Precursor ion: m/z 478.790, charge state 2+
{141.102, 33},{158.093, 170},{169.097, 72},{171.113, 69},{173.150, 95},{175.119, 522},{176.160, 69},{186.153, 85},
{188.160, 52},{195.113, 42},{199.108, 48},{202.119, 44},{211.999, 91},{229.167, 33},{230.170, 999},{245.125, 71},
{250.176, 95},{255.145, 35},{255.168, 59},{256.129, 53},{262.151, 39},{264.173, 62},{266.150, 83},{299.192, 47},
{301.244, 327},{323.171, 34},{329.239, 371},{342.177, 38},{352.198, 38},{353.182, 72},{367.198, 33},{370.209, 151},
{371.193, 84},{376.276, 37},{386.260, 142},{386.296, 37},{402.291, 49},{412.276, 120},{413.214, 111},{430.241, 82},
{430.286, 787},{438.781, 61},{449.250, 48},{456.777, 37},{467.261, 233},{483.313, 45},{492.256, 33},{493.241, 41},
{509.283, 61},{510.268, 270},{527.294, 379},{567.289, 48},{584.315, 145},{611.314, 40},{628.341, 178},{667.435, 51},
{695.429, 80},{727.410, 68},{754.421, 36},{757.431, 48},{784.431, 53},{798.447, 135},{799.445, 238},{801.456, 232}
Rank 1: [+229.1629]-VTPPASR
Estimated confidence: 99%
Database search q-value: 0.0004
Measured neutral mass: 955.565 Da
Order not shown by the fragments: P4-A5
Peak labels: whole tag = 230.170, b2 = 430.286, y1 = 175.119, y5 = 527.294, b1 = 329.239, a1 = 301.244, y5-NH3 = 510.268, y6 = 628.341, y1-NH3 = 158.093, b2-H2O = 412.276, y4-NH3 = 413.214, int. PPA = 266.150, y4 = 430.241, b5 = 695.429, int. PPAS = 353.182, int. PA = 169.097, y2-NH3 = 245.125, int. TP-CO = 171.113, y5-H2O = 509.283, int. PAS = 256.129, a5 = 667.435, a2 = 402.291, int. TP = 199.108, int. PP = 195.113, y6-NH3 = 611.314, y2 = 262.151, y5-H2O++ = 255.145, int. PA-CO = 141.102, int. TPPA = 367.198

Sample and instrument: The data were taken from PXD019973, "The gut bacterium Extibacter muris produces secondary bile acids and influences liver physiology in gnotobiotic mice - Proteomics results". The sample under study is from Mus musculus. Recorded for this sample: material: liver. Proteins were proteolysed with trypsin. Spectra were acquired on Q Exactive HF.